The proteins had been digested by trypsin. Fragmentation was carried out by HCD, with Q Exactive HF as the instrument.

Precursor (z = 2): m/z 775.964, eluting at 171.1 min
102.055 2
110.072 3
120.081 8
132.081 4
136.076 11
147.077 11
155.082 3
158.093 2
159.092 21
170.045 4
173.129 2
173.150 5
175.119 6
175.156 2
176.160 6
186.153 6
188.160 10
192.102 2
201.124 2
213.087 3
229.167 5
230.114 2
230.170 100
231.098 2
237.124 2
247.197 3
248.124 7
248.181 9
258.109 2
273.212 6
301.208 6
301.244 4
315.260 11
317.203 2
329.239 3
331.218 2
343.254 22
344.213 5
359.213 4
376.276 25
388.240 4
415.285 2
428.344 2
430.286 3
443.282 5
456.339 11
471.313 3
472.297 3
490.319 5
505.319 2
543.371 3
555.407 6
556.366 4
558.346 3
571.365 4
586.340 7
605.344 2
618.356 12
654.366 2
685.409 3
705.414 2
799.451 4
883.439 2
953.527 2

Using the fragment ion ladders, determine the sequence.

The precursor sits at m/z 775.964 with charge 2+, so the neutral mass is 1549.913 Da.

The y series goes from the C-terminus, and its starting value is water plus a proton (19.018):
y1 376.276: +357.258 = K(+229.16)
y2 490.319: +114.043 = N
y3 605.344: +115.025 = D
y5 883.439: +278.095 = a gap consistent with D + Y, or F + M, or M + M(+15.99)
Gap between the last y ion and the whole peptide (MH+): 667.48 = a stretch that the mass alone does not identify

b series, reading in from the N-terminus, initial value a proton (1.007):
b1 343.254: +342.247 = L/I with the terminal +229.16
b2 456.339: +113.085 = L/I
b3 555.407: +99.068 = V

The complement of y 883.439 lies 113.08 from b 555.407: L/I

The steps fix (tmt)-LLVL[278.095 Da]DNK(tmt), where a mass stands for residues that they leave open. L is written for L/I.

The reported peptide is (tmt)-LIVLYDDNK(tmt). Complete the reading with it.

YD accounts for the 278.095 gap (calc. 278.090).
The whole peptide comes to 1549.912 Da, against 1549.913 measured.

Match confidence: 99%
Labelled peaks: immonium Y at 136.076; whole tag at 230.170; a1 at 315.260; b1 at 343.254; y1 at 376.276; a2 at 428.344; b2 at 456.339; y2 at 490.319; b3 at 555.407; y3 at 605.344; y5 at 883.439